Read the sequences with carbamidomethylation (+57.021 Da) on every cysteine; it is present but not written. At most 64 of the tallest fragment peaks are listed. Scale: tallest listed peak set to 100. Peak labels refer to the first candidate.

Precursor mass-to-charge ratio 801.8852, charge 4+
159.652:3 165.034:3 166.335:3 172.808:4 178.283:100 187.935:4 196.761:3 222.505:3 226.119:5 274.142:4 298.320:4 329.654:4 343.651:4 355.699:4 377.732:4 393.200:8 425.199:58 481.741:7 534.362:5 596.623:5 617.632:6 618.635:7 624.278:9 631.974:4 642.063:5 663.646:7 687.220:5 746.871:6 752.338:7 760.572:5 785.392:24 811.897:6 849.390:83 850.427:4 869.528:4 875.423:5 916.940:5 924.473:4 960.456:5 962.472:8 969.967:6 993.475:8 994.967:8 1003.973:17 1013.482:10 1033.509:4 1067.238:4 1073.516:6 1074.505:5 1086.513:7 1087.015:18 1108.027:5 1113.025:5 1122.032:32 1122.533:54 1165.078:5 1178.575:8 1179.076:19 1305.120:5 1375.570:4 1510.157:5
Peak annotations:
226.119: int. PQ
393.200: y8-CH4SO 2+
425.199: y8 2+
481.741: y9 2+
617.632: b15 3+
624.278: y6
746.871: b12 2+
752.338: y7
785.392: y8-CH4SO
849.390: y8
875.423: b14 2+
916.940: b15-H2O 2+
924.473: b7
960.456: b16-H2O 2+
962.472: y9
1003.973: b17-H2O 2+
1033.509: y10
1086.513: b18 2+
1087.015: b18 2+ iso1
1113.025: b19-H2O 2+
1122.032: b19 2+
1122.533: b19 2+ iso1
1178.575: b20 2+
1179.076: b20 2+ iso1
Hits:
* TKHDQWKPAVWDEQTSSFAIPQGTM(ox)GSR | fairly confident
Calculated monoisotopic mass: 3203.5094 Da
Precursor error: +0.7 ppm
Bonds covered: 9 of 27
Measured neutral mass: 3203.512 Da
Residues the ladder does not order: T1-K7, P8-D12, E13-Q14, S16-F18, G23-R28

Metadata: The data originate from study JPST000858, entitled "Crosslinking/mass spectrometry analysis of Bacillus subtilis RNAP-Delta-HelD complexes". Experimental condition: organism: Bacillus subtilis; material: purified RNA polymerase complex; genotype: RNAP from helD and rpoE (delta) deletion strain; treatment: delta added; extract: SEC-enriched crosslinked peptides; fraction: SEC fraction 6. The protein sample was treated with trypsin for digestion. For these measurements the instrument was Orbitrap Fusion Lumos.